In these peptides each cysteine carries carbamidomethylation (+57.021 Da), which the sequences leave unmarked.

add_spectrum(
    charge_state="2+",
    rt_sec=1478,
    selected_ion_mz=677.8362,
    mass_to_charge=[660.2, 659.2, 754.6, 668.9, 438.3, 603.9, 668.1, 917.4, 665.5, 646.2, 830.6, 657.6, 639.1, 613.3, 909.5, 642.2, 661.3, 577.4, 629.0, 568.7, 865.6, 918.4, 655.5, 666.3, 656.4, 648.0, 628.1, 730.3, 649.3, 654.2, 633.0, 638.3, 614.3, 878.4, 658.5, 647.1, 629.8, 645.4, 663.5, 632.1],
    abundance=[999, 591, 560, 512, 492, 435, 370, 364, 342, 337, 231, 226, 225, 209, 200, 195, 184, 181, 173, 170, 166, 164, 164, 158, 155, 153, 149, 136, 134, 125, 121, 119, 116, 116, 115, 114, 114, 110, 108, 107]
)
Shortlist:
  AFQDDTPAAPPPK (probable)
Modifications: none; Cleavages seen: 1 of 12; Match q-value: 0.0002; Protein's organism: Chlamydomonas reinhardtii; Neutral mass: 1353.658 Da; Residues whose order the peaks leave open: A1-A9, P10-K13
Fragment assignments:
ion	m/z
p-H2O^2	668.9
y4	438.3
b9	917.4
b9 M+1	918.4

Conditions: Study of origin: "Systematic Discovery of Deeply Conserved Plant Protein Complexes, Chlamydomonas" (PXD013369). Source species: Chlamydomonas reinhardtii. Sample details: run type: fraction series; material: whole cells; fraction: 50. Enzymatic digestion was performed using trypsin. Fragmentation | CID. Fragment masses are of low resolution, good to about 0.5 m/z.